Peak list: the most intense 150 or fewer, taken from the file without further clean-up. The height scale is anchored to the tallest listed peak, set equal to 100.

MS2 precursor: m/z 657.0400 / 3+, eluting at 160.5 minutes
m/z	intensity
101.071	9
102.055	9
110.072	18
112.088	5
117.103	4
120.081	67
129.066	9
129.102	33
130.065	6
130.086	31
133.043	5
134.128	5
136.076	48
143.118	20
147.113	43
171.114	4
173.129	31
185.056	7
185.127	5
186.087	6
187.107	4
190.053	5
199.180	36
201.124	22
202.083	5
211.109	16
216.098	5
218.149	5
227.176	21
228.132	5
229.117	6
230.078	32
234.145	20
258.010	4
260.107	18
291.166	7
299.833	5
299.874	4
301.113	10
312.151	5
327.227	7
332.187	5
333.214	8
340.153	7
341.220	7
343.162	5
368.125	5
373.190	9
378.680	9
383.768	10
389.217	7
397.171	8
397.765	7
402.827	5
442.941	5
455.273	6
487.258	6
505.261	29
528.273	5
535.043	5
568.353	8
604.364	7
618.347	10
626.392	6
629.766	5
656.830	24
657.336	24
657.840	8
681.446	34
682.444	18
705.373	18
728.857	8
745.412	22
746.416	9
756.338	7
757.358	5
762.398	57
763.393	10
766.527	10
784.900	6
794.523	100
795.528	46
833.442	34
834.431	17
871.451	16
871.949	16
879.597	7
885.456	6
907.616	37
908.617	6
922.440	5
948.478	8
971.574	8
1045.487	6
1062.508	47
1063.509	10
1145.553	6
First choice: GLQRLLLINN(deam)AGSLGDVSK
Confidence: moderate
Not ruled out: GLQRLLLIN(deam)NAGSLGDVSK - very weak
Protein match: Sepiapterin reductase (SPR, P35270) | Protein's organism: Homo sapiens | Measured neutral mass: 1968.098 Da
Annotation (first sequence): 101.071 (imm Q) | 112.088 (imm R-17) | 129.066 (AG internal) | 129.102 (y(1)-18) | 130.086 (y(1)-17) | 143.118 (a(2)) | 147.113 (y(1)) | 171.114 (b(2)) | 173.129 (SL-28 internal) | 187.107 (VS internal) | 199.180 (LL-28 internal) | 201.124 (SL internal) | 202.083 (NN(deam)-28 internal) | 216.098 (AGS internal) | 227.176 (LL internal) | 230.078 (NN(deam) internal) | 234.145 (y(2)) | 301.113 (NN(deam)A internal) | 333.214 (y(3)) | 341.220 (b(6)(2+)) | 343.162 (INN(deam) internal) | 373.190 (y(8)-17(2+)) | 397.765 (b(7)(2+)) | 455.273 (b(4)) | 487.258 (y(5)-18) | 505.261 (y(5)) | 568.353 (b(5)) | 604.364 (b(11)(2+)) | 618.347 (y(6)) | 681.446 (b(6)) | 682.444 (b(6)+i) | 705.373 (y(7)) | 762.398 (y(8)) | 766.527 (a(7)) | 794.523 (b(7)) | 795.528 (b(7)+i) | 833.442 (y(9)) | 907.616 (b(8)) | 908.617 (b(8)+i) | 948.478 (y(10)) | 1045.487 (y(11)-17) | 1062.508 (y(11)) | 1063.509 (y(11)+i)

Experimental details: Species of origin: Homo sapiens. The proteins underwent trypsin digestion. MS2 fragmentation method: HCD.